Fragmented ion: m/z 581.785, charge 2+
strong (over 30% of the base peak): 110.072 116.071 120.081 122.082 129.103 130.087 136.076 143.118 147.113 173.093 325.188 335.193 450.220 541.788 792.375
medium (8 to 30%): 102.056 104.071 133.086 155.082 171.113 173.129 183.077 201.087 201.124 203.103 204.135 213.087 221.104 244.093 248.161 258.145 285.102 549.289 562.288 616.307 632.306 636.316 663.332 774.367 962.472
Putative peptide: EAGIENVN[+0.9840]STK
Confidence: confident, 99%
Could also be: none found
Mods: deamidation on N8; Molecular formula: C47H79N13O21; Theoretical neutral mass: 1161.5513 Da; Matched intensity: 41%; Protein match: ATP-binding cassette sub-family C member 2 (ABCC2, Q92887); Residues: 1534-1544; Protein's organism: Homo sapiens; Precursor neutral mass: 1161.555 Da; Residues the ladder does not order: E1-A2, G3-I4
Identified fragments: y1-H2O 129.103, y1 147.113, y1-NH3 130.087, y7 792.375, y4 450.220, y3 335.193, a2 173.093, b2-H2O 183.077, y6 663.332, a1 102.056, y2 248.161, b2 201.087, y5 549.289, y7-H2O 774.367, y9 962.472

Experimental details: organism=Homo sapiens. The sample: method: Q Exactive, LC-MS/MS. The proteins had been digested by trypsin. Which fragmentation method? HCD.